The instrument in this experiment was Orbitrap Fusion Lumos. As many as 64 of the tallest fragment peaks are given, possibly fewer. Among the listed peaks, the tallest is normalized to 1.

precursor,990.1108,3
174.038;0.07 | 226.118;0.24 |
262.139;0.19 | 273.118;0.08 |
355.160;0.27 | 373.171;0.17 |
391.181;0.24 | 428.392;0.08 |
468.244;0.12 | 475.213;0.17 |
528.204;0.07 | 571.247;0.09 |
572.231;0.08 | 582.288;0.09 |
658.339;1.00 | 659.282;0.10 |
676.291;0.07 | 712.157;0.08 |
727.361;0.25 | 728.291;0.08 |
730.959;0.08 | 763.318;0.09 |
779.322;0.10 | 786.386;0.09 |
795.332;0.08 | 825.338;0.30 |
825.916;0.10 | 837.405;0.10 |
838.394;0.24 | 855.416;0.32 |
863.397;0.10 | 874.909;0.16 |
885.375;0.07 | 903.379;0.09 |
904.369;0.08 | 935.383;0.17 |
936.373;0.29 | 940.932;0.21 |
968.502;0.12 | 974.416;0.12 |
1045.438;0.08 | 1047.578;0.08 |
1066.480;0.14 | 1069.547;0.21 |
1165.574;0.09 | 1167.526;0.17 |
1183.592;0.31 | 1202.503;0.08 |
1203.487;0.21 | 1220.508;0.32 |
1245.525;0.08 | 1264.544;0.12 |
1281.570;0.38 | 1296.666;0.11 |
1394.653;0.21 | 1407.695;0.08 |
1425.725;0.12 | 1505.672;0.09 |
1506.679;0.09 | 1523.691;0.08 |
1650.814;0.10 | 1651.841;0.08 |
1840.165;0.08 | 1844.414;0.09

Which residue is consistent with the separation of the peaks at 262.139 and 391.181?
The two peaks differ by 129.042; this matches glutamate (E), residue mass 129.043.

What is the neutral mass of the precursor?
2967.311 Da, calculated as (m/z − 1.00728) × 3.

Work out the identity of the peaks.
{"262.139": "y2", "391.181": "y3", "658.339": "y6", "825.338": "y7", "1066.480": "y9", "1167.526": "y10", "1281.570": "y11", "1394.653": "y12", "1523.691": "y13", "874.909": "y15 2+", "475.213": "b5", "676.291": "b7", "763.318": "b8", "1220.508": "b13", "373.171": "y3-H2O", "727.361": "y7-H3PO4", "855.416": "y8-H3PO4", "935.383": "y8-H2O", "936.373": "y8-NH3", "968.502": "y9-H3PO4", "1069.547": "y10-H3PO4", "1183.592": "y11-H3PO4", "1264.544": "y11-NH3", "1296.666": "y12-H3PO4", "1425.725": "y13-H3PO4", "1505.672": "y13-H2O", "1506.679": "y13-NH3", "825.916": "y15-H3PO4 2+", "571.247": "b6-H2O", "572.231": "b6-NH3", "903.379": "b10-H2O", "904.369": "b10-NH3", "974.416": "b11-H2O", "1202.503": "b13-H2O", "1203.487": "b13-NH3", "226.118": "int PQ", "273.118": "int SNA", "355.160": "int PQE", "468.244": "int PQEI", "582.288": "int PQEIN"}

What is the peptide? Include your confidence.
TTSNANSSGTANNPQEINTIQS(+79.97)PGIEDK
P(correct): 0.99

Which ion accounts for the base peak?
m/z 658.339: y6, the last 6 residues (PGIEDK), charge 1+.

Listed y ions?
y2, y3, y6, y7, y9, y10, y11, y12, y13 and y15.

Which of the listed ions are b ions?
b5, b7, b8 and b13.

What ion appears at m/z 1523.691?
The annotation at m/z 1523.691 is y13, which stands for the last 13 residues (EINTIQSPGIEDK), charge 1+.